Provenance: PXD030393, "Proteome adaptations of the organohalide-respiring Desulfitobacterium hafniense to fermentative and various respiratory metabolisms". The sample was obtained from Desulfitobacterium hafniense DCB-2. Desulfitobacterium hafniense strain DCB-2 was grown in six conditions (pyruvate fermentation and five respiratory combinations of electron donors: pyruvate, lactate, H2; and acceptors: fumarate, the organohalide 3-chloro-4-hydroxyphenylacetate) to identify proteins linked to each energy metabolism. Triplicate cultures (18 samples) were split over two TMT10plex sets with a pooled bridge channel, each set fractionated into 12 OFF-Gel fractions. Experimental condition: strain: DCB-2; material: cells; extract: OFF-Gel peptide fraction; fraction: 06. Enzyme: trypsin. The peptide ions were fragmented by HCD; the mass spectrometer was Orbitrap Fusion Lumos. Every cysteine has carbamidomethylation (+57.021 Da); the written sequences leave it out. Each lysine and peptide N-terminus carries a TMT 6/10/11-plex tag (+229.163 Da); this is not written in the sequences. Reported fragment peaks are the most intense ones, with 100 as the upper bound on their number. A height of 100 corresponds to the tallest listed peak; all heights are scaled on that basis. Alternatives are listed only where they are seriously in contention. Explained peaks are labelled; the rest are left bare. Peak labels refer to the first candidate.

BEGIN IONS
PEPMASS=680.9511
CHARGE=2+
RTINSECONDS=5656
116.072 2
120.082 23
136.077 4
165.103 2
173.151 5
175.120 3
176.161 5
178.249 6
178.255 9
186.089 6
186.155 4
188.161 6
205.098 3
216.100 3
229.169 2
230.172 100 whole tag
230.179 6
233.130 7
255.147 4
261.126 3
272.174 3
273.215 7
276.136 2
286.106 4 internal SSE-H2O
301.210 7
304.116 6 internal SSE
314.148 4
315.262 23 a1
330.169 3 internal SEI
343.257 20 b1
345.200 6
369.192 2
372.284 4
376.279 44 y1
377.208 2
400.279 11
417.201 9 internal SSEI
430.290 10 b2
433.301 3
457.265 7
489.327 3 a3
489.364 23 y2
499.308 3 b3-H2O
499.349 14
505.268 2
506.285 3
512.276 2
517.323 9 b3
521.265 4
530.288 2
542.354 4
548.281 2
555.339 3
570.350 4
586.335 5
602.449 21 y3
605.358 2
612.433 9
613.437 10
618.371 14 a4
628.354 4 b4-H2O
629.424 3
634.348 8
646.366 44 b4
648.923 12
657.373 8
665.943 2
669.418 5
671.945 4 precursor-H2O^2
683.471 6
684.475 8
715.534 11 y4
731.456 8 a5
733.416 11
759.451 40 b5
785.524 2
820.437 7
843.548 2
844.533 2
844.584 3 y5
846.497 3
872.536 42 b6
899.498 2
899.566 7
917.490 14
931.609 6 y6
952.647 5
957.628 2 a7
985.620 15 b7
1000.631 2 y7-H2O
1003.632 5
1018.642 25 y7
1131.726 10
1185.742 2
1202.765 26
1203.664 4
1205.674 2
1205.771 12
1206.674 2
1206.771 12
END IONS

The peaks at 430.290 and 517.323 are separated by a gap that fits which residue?
The gap is 87.033, which matches serine (S), residue mass 87.032.

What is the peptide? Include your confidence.
* ISSEILIK (near certain, 99%)

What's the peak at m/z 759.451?
The peak at m/z 759.451 belongs to b5, i.e. the first 5 residues (ISSEI), charge 1+.

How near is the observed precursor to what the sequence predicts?
The theoretical m/z is 680.9444, which gives an error of +9.8 ppm.

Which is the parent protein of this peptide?
Sulfur carrier protein FdhD (fdhD, B8FZL9), residues 208 to 215.

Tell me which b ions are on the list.
b1, b2, b3, b4, b5, b6 and b7.